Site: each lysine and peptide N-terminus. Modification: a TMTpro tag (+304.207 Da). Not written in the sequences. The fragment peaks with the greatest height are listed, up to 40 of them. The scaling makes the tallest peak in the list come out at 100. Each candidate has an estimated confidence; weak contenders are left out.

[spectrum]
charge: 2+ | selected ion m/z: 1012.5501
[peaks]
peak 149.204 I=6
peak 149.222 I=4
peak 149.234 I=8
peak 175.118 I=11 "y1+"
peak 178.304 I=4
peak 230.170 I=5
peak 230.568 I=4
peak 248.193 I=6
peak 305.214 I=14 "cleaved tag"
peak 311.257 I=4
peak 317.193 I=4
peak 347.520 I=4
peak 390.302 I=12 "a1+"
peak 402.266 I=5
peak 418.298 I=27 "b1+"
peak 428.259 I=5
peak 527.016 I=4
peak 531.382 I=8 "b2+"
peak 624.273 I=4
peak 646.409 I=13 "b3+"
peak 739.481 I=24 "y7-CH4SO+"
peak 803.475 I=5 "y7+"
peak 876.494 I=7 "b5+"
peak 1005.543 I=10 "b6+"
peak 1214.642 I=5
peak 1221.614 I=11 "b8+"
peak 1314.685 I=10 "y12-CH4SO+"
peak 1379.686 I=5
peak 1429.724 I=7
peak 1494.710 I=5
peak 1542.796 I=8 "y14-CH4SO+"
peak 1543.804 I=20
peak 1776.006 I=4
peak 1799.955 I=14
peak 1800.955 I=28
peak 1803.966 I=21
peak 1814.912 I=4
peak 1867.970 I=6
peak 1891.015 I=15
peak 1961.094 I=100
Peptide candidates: {"LLDTEETDLM[Oxidation]LAALR": "near certain"}
Modified residues: oxidation on M10
Precursor mass error: +1.2 ppm
Cleavages seen: 7 of 14
Observed mass: 2023.086 Da
Stretches of unproven order: T4-E5, T7-D8, L9-L14

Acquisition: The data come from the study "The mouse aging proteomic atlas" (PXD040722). The sample was obtained from Mus musculus. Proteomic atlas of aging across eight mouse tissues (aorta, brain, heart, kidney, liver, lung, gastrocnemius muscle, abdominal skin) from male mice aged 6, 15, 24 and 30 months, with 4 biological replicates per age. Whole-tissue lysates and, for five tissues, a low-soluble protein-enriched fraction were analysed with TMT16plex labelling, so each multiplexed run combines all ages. Conditions of this sample: strain: C57BL/6J; genotype: wild type; mixed in run: ages 6, 15, 24 and 30 months. Digest: trypsin. Spectrometer: Orbitrap Fusion Lumos.